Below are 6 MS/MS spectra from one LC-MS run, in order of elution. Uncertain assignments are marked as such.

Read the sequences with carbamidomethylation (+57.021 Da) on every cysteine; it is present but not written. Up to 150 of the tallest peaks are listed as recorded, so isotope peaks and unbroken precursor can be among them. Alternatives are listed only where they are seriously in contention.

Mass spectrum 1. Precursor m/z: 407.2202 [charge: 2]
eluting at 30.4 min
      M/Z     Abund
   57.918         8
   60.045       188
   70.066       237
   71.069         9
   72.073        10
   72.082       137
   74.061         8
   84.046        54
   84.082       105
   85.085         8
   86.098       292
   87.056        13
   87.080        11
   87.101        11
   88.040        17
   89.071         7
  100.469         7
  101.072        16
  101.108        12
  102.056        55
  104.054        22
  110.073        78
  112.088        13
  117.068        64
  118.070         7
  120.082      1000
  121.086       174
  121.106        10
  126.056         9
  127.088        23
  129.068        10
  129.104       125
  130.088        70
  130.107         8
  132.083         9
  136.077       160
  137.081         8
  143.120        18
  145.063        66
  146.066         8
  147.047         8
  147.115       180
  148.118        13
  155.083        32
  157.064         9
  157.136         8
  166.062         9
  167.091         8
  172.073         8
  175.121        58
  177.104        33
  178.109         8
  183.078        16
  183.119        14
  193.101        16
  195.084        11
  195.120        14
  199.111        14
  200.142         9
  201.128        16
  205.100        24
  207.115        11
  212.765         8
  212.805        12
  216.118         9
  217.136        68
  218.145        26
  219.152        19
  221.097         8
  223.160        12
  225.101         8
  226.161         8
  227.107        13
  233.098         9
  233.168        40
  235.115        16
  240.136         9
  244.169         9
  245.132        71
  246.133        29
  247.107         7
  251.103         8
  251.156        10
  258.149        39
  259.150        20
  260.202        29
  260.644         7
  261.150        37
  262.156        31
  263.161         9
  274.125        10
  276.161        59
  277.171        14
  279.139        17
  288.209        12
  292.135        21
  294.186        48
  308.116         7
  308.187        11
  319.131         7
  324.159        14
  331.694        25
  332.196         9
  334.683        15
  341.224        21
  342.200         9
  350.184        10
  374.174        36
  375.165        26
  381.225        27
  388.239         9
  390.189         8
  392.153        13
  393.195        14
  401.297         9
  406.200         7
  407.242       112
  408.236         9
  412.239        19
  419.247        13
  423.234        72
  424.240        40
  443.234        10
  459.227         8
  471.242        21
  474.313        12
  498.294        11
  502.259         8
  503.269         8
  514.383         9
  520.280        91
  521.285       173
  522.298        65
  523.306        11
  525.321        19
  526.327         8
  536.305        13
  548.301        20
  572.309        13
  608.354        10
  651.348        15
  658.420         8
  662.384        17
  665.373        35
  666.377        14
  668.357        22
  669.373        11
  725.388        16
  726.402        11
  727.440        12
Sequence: SGFVFTR
Confidence: 80%
Measured neutral mass: 812.426 Da
Identified fragments: [(60.045, "a1"), (72.082, "immonium V"), (74.061, "immonium T"), (112.088, "immonium R-NH3"), (117.068, "a2"), (118.070, "a2 13C"), (120.082, "immonium F"), (121.086, "immonium F 13C"), (145.063, "b2"), (146.066, "b2 13C"), (175.121, "y1"), (276.161, "y2"), (292.135, "b3"), (423.234, "y3"), (424.240, "y3 13C"), (522.298, "y4"), (523.306, "y4 13C"), (669.373, "y5"), (726.402, "y6")]

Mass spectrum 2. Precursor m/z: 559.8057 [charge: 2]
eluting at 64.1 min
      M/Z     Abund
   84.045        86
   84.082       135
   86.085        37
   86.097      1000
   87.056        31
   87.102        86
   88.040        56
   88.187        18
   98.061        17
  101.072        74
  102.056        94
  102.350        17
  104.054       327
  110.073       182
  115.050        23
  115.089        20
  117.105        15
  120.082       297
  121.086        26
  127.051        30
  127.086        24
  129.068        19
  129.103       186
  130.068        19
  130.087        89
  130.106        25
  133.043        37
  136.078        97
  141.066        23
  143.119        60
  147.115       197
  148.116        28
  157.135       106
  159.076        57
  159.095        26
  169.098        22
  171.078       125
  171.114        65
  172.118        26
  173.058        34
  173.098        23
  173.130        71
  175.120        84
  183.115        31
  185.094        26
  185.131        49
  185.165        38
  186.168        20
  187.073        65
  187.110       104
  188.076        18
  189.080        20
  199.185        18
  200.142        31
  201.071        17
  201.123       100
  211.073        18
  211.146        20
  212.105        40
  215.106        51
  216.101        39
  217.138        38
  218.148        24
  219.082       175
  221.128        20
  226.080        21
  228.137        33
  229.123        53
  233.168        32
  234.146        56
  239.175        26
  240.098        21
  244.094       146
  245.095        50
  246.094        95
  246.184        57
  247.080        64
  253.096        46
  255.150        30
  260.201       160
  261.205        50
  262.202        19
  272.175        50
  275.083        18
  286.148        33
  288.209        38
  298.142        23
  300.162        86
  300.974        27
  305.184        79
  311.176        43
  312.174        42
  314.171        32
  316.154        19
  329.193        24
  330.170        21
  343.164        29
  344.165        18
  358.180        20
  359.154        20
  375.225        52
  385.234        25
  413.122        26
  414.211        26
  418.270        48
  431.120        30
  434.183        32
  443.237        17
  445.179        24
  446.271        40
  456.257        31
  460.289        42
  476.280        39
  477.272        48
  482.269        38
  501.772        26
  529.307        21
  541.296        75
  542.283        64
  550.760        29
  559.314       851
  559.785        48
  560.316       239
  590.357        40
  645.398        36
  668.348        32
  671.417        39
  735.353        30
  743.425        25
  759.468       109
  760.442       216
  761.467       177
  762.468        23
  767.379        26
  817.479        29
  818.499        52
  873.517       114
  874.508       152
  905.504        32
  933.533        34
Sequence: GGMLDNILASK
Confidence: 85%
PTMs: none
Bonds covered: 8 of 10
From protein: ATP-citrate synthase (ACLY, P53396)
Measured neutral mass: 1117.597 Da
Residues whose order the peaks leave open: N6-I7
Identified fragments: [(84.082, "immonium K-NH3"), (86.097, "immonium L/I"), (87.056, "a2"), (87.102, "immonium L/I 13C"), (88.040, "immonium D"), (104.054, "immonium M"), (115.050, "b2"), (129.103, "y1-H2O"), (130.087, "y1-NH3"), (130.106, "y1-H2O 13C"), (147.115, "y1"), (148.116, "y1 13C"), (234.146, "y2"), (246.094, "b3"), (305.184, "y3"), (343.164, "int LDN"), (418.270, "y4"), (645.398, "y6"), (760.442, "y7"), (873.517, "y8")]

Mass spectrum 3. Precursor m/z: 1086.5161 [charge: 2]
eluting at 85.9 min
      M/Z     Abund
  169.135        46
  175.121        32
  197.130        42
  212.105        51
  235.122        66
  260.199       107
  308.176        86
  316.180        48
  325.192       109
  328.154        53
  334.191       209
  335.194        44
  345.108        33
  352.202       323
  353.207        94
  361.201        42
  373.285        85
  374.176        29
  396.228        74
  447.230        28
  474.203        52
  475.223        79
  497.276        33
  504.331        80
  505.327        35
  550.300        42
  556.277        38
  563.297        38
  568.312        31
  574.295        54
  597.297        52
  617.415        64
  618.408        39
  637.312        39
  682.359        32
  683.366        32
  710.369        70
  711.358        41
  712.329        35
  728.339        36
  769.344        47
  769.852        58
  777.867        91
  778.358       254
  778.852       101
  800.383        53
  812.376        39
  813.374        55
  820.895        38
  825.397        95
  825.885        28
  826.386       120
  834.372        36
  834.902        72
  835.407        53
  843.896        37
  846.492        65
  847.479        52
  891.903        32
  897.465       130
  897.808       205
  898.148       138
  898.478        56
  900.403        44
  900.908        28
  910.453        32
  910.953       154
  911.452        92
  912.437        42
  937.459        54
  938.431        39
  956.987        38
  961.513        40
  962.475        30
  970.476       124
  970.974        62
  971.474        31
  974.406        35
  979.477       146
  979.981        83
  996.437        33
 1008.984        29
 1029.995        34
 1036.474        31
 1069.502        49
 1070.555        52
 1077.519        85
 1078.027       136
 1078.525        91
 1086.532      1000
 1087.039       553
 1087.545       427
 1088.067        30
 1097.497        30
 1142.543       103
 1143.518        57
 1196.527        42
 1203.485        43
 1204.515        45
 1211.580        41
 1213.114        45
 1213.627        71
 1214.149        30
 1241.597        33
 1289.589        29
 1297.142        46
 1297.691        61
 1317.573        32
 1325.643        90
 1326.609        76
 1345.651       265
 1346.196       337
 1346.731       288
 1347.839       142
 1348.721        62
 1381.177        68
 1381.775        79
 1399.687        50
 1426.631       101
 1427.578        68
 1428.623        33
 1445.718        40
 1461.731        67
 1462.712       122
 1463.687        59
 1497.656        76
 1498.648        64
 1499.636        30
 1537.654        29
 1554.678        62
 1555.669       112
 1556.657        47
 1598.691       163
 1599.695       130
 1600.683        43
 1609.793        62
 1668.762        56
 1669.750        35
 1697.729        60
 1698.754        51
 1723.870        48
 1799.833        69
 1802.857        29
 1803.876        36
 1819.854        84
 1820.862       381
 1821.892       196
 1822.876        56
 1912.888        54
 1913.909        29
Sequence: TPEFVTATECVHYFEWR
Confidence: 90%
PTMs: only the fixed ones
Bonds covered: 10 of 16
From protein: Cation-independent mannose-6-phosphate receptor (IGF2R, P11717)
Measured neutral mass: 2171.018 Da
Residues whose order the peaks leave open: T1-E3, T8-E9, C10-H12, F14-E15
Identified fragments: [(175.121, "y1"), (328.154, "b3"), (361.201, "y2"), (447.230, "a4"), (475.223, "b4"), (556.277, "b5-H2O"), (574.295, "b5"), (637.312, "y4"), (800.383, "y5"), (1077.519, "p-H2O(2+)"), (1078.027, "p-H2O(2+) 13C"), (1078.525, "p-H2O(2+) 13C2"), (1196.527, "y8"), (1426.631, "y10"), (1497.656, "y11"), (1498.648, "y11 13C"), (1598.691, "y12"), (1599.695, "y12 13C")]

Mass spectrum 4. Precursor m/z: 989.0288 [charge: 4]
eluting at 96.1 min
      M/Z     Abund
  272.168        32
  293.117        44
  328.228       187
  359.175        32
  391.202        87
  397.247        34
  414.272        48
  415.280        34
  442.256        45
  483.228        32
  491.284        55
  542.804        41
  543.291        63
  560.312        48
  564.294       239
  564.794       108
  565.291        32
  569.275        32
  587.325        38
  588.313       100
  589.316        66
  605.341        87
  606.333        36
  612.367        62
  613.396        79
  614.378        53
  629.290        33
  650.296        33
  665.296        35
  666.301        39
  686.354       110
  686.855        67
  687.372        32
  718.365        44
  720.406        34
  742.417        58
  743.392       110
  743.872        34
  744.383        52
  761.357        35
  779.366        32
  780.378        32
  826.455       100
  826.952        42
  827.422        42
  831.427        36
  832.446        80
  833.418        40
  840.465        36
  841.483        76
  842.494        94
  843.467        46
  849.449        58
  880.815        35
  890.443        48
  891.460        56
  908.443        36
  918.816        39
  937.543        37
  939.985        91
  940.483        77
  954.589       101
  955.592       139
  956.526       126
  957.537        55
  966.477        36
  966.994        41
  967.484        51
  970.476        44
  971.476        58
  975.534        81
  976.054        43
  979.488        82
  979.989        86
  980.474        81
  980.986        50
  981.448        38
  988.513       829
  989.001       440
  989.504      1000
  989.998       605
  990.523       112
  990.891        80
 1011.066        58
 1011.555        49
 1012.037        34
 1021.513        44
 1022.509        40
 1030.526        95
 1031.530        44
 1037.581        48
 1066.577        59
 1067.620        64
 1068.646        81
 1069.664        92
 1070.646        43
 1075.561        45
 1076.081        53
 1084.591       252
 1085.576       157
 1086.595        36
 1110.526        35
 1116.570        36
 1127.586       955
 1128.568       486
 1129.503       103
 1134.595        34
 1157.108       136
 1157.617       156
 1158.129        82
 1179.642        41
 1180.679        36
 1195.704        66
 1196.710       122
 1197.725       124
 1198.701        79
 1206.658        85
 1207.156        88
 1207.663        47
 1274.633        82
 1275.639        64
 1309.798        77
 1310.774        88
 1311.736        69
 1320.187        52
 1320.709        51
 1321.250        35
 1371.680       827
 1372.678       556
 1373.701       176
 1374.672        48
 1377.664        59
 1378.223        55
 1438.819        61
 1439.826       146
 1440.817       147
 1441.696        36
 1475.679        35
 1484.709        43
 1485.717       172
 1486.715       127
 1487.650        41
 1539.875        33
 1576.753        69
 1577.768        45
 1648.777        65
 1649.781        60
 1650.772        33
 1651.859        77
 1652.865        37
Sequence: AISNNEADAVTLDGGLVYEAGLKPN(+0.98)NLKPVVAEFHGTK
Confidence: 40%
Alternative assignments: AISNNEADAVTLDGGLVYEAGLKPNN(+0.98)LKPVVAEFHGTK (25%)
The fragments leave the site open.
Measured neutral mass: 3952.086 Da
Identified fragments, assuming the first: [(483.228, "b5-NH3"), (542.804, "y10(2+)"), (629.290, "b6"), (718.365, "y6"), (720.406, "y13(2+)"), (826.455, "y15(2+)"), (826.952, "y15(2+) 13C"), (918.816, "y26(3+)"), (956.526, "y27(3+)"), (975.534, "y18(2+)"), (1011.066, "y19(2+)"), (1066.577, "y10-H2O"), (1084.591, "y10"), (1157.108, "y21(2+)"), (1157.617, "y21(2+) 13C"), (1206.658, "y22(2+)"), (1207.156, "y22(2+) 13C"), (1207.663, "y22(2+) 13C2"), (1320.187, "y25(2+)"), (1439.826, "y13"), (1440.817, "y13 13C"), (1651.859, "y15"), (1652.865, "y15 13C")]

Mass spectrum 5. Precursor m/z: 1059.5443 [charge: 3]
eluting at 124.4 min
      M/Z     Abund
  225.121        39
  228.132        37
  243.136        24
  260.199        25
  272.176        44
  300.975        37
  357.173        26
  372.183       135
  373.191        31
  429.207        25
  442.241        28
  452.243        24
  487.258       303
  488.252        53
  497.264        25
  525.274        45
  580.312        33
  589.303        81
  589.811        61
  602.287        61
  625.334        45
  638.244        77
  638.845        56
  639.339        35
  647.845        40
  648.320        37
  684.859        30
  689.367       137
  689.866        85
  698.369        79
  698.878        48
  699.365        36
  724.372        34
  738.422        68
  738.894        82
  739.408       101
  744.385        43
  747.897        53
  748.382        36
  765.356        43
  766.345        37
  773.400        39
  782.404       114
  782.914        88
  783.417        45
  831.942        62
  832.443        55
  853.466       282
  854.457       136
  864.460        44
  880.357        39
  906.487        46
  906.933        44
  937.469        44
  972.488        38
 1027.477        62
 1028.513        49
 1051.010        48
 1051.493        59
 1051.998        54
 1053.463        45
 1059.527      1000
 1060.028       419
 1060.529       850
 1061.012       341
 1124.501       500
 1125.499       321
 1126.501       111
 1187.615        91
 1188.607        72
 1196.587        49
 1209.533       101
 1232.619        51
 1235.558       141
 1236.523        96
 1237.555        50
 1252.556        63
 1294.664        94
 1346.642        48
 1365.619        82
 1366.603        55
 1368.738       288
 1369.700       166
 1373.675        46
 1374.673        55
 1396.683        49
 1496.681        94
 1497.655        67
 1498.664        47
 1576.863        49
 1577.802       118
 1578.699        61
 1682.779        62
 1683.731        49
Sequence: RPNSGIIDPGSTVTVSVMLQPFDYDPNEK
Confidence: 99%
PTMs: none
Bonds covered: 14 of 28
From protein: Vesicle-associated membrane protein-associated protein A (VAPA, Q9P0L0)
Measured neutral mass: 3175.611 Da
Residues whose order the peaks leave open: R1-I6, P9-V13, S16-V17, P21-F22, P26-K29
Identified fragments: [(372.183, "y3-H2O"), (373.191, "int MLQ"), (487.258, "y4"), (589.303, "b12-H2O(2+)"), (602.287, "y5"), (625.334, "b6"), (638.845, "b13-H2O(2+)"), (639.339, "b13-NH3(2+)"), (647.845, "b13(2+)"), (689.367, "b14-H2O(2+)"), (689.866, "b14-H2O(2+) 13C"), (698.369, "b14(2+)"), (738.422, "b7"), (738.894, "b15-H2O(2+)"), (747.897, "b15(2+)"), (765.356, "y6"), (782.404, "b16-H2O(2+)"), (831.942, "b17-H2O(2+)"), (832.443, "b17-H2O(2+) 13C"), (853.466, "b8"), (880.357, "y7"), (906.487, "b18(2+)"), (1059.527, "p(3+)"), (1124.501, "y9"), (1125.499, "y9 13C"), (1126.501, "y9 13C2"), (1252.556, "y10"), (1294.664, "b13"), (1365.619, "y11"), (1396.683, "y26-NH3(2+)"), (1496.681, "y12"), (1578.699, "y13-NH3"), (1682.779, "y14")]

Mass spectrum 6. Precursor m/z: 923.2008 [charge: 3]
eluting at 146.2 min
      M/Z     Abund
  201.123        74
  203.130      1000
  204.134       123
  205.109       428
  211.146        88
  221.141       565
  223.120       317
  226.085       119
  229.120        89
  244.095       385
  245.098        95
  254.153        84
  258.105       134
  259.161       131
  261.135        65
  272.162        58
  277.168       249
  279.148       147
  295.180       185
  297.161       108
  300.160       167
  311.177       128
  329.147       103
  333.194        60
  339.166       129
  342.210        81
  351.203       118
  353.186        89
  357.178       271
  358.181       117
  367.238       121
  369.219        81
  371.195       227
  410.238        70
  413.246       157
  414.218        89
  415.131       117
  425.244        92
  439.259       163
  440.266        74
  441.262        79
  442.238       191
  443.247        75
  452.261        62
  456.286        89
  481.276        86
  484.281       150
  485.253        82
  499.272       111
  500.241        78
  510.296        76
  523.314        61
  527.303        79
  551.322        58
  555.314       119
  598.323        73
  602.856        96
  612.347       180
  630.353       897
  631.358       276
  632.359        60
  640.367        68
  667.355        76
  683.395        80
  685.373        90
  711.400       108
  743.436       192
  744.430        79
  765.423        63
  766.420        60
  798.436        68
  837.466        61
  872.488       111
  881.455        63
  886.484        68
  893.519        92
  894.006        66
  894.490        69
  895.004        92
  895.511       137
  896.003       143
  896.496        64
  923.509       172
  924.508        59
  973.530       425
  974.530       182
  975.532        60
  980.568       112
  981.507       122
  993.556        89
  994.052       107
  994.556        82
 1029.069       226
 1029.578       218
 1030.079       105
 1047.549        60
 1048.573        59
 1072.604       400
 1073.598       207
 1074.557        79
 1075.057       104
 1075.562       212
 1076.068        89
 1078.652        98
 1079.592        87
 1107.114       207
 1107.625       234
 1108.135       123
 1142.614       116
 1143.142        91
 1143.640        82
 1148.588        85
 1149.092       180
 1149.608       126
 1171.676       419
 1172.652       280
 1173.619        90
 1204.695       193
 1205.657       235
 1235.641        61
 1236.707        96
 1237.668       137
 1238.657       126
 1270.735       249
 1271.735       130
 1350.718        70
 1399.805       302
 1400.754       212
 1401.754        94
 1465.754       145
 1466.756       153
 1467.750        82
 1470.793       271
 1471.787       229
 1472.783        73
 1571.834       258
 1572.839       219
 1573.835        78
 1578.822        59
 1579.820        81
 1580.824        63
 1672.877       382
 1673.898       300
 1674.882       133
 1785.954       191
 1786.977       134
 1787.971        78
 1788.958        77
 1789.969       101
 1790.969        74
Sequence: ALLDAAGVASLLTTAEVVVTEIPKEEK
Confidence: 99%
PTMs: none
Bonds covered: 17 of 26
From protein: 60 kDa heat shock protein, mitochondrial (HSPD1, P10809)
Measured neutral mass: 2766.581 Da
Residues whose order the peaks leave open: A1-D4, S10-L11, A15-E16, P23-K27
Identified fragments: [(254.153, "int ASL-H2O"), (272.162, "int ASL"), (300.160, "int LDA"), (371.195, "int LDAA"), (413.246, "b4"), (456.286, "a5"), (484.281, "b5"), (555.314, "b6"), (612.347, "b7"), (630.353, "y5"), (631.358, "y5 13C"), (632.359, "y5 13C2"), (711.400, "b8"), (743.436, "y6"), (872.488, "y7"), (973.530, "y8"), (974.530, "y8 13C"), (975.532, "y8 13C2"), (993.556, "y18(2+)"), (994.052, "y18(2+) 13C"), (994.556, "y18(2+) 13C2"), (1029.069, "y19(2+)"), (1029.578, "y19(2+) 13C"), (1030.079, "y19(2+) 13C2"), (1072.604, "y9"), (1073.598, "y9 13C"), (1107.114, "y21(2+)"), (1107.625, "y21(2+) 13C"), (1108.135, "y21(2+) 13C2"), (1142.614, "y22(2+)"), (1171.676, "y10"), (1237.668, "b25-H2O(2+)"), (1270.735, "y11"), (1271.735, "y11 13C"), (1470.793, "y13"), (1471.787, "y13 13C"), (1472.783, "y13 13C2"), (1571.834, "y14"), (1572.839, "y14 13C"), (1573.835, "y14 13C2"), (1672.877, "y15"), (1785.954, "y16")]

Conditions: Biological source: Homo sapiens. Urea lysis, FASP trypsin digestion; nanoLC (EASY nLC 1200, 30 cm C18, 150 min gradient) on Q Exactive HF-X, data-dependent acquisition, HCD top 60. Protease for the digest: trypsin. Peptides were fragmented with HCD.